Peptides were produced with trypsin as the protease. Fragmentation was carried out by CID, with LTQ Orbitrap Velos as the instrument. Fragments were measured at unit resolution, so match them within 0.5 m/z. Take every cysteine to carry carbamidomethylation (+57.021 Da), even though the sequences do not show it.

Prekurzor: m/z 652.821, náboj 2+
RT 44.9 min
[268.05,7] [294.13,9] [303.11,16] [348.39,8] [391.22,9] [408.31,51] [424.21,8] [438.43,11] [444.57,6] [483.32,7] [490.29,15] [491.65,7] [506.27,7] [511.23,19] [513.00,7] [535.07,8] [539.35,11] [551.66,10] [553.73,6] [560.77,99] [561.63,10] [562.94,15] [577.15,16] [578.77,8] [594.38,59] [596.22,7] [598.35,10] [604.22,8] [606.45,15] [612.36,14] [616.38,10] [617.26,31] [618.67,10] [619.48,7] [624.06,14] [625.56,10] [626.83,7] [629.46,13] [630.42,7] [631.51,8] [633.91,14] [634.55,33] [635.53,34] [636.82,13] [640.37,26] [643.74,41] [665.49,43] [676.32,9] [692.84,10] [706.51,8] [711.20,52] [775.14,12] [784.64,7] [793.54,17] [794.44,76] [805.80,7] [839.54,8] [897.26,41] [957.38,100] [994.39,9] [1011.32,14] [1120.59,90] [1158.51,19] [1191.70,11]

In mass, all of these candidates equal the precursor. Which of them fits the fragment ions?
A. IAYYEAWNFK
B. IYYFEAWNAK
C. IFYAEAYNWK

Choose A, IAYYEAWNFK. The matched b and y ions number 17 for A, 3 for B and 5 for C.

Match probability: 99%
Assignments:
mz,ion
294.13,y(2)
348.39,b(3)
391.22,y(3)-17
408.31,y(3)
483.32,a(4)
511.23,b(4)
560.77,y(8)(2+)
594.38,y(4)
596.22,y(9)(2+)
612.36,a(5)
640.37,b(5)
643.74,p-18(2+)
665.49,y(5)
711.20,b(6)
794.44,y(6)
897.26,b(7)
957.38,y(7)
994.39,b(8)-17
1011.32,b(8)
1120.59,y(8)
1158.51,b(9)
1191.70,y(9)